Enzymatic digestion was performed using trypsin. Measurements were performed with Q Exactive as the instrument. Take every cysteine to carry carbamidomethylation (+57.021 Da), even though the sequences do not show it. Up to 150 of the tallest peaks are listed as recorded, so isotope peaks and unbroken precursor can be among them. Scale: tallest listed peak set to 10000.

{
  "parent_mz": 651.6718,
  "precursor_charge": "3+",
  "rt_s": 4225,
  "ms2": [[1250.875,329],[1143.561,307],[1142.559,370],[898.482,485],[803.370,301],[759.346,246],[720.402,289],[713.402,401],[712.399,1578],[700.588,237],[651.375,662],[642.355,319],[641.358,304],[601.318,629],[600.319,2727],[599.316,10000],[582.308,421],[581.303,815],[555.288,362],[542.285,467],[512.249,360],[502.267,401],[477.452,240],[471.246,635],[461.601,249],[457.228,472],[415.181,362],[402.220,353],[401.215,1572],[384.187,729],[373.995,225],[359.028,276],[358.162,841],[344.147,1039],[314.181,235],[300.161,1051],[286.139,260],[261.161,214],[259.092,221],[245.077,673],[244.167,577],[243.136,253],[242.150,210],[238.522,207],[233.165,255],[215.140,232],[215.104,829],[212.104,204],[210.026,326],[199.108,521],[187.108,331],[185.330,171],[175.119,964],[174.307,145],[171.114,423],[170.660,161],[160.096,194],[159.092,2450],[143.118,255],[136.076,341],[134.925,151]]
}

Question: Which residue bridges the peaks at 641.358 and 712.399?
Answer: The gap is 71.041, which matches alanine (A), residue mass 71.037.

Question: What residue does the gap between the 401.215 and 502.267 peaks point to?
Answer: The two peaks differ by 101.052; this matches threonine (T), residue mass 101.048.

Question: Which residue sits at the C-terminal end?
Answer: That is arginine (R).

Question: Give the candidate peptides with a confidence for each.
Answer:
1. VDELLAAVDEWIPTPER: 0.99

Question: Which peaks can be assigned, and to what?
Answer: 143.118 is internal AV-CO, 159.092 is Imm-W, 160.096 is Imm-W 13C, 171.114 is internal AV, 175.119 is y1, 187.108 is a2, 199.108 is internal PT, 215.104 is b2, 215.140 is internal EL-CO, 242.150 is internal AAV, 243.136 is internal EL, 245.077 is internal DE, 286.139 is internal AVD, 300.161 is y5++, 344.147 is b3, 358.162 is internal DEL, 384.187 is y3-NH3, 401.215 is y3, 402.220 is y3 13C, 415.181 is internal AVDE, 457.228 is b4, 471.246 is internal DELL, 502.267 is y4, 581.303 is y5-H2O, 582.308 is y5-H2O 13C, 599.316 is y5, 600.319 is y5 13C, 601.318 is y5 13C2, 641.358 is b6, 712.399 is b7, 713.402 is b7 13C, 898.482 is y7, 1142.559 is y9, 1143.561 is y9 13C

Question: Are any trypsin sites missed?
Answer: Zero missed sites.